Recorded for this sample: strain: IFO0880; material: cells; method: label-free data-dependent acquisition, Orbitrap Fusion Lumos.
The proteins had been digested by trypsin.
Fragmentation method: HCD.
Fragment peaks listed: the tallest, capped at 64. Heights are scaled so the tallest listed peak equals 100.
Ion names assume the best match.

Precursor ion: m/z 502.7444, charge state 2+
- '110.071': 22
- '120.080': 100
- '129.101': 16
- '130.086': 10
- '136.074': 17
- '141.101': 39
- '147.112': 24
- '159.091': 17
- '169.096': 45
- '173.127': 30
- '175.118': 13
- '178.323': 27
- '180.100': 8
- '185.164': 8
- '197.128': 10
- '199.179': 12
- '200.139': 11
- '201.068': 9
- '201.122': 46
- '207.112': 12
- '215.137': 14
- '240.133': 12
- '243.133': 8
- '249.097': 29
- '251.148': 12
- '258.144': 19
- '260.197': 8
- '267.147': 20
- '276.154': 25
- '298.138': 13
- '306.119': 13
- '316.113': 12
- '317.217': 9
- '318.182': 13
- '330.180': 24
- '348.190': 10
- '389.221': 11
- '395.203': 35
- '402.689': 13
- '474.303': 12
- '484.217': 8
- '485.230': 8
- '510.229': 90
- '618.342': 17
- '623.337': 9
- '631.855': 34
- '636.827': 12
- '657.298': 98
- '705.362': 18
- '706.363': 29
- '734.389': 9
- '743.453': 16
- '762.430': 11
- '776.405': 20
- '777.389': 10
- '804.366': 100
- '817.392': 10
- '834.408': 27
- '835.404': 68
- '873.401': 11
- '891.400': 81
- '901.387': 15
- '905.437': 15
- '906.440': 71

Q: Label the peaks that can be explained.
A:
120.080  imm. F
136.074  imm. Y
173.127  a_2
175.118  y_1
201.122  b_2
330.180  b_3-H2O
348.190  b_3
395.203  y_3
402.689  y_6^2
510.229  y_4
657.298  y_5
804.366  y_6
873.401  y_7-H2O
891.400  y_7

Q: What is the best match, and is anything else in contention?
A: LSFFDGYR
Certainty: secure, 99%
Runners-up: n/a